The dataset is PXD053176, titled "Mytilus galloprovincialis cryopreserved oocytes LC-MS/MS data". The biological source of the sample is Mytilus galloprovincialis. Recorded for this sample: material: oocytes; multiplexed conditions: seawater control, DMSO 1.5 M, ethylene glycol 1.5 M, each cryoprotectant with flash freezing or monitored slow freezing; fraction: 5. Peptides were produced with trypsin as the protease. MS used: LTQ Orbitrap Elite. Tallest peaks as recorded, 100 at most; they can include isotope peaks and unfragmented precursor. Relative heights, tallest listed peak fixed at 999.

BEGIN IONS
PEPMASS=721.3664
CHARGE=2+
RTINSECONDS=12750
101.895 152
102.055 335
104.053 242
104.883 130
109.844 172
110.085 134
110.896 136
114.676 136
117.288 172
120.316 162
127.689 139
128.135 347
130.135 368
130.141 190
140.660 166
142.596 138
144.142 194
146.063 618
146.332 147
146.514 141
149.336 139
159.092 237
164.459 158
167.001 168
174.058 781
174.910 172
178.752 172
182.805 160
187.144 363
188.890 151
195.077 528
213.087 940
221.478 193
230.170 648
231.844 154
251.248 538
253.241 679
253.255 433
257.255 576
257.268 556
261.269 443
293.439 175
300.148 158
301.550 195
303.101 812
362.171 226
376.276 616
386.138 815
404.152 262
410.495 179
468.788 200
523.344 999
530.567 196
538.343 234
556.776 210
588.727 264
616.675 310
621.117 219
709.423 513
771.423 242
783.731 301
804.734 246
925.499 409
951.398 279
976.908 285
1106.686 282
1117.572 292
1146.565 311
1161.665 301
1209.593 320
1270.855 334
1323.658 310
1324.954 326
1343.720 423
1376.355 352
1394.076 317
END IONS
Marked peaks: 376.276: y1; 523.344: y2; 709.423: y3; 925.499: y5; 174.058: b1; 303.101: b2; 404.152: b3; 386.138: b3-H2O; 146.063: a1; 102.055: imm. E; 104.053: imm. M; 159.092: imm. W; 230.170: tag ion; 128.135: reporter; 130.135: reporter; 130.141: reporter
Possible sequences:
1. [Acetyl]-METIESWFK[TMT6plex]	0.99
Chemical formula: C64[13C]4H101N12[15N]O19S; Error: +1.4 ppm; Explained intensity: 34%; Cleavages seen: 7 of 8; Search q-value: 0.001; Protein match: Nucleoporin NDC1 (MGAL_10B067623, A0A8B6CP56); Location: 1-9; Residues the ladder does not order: E5-S6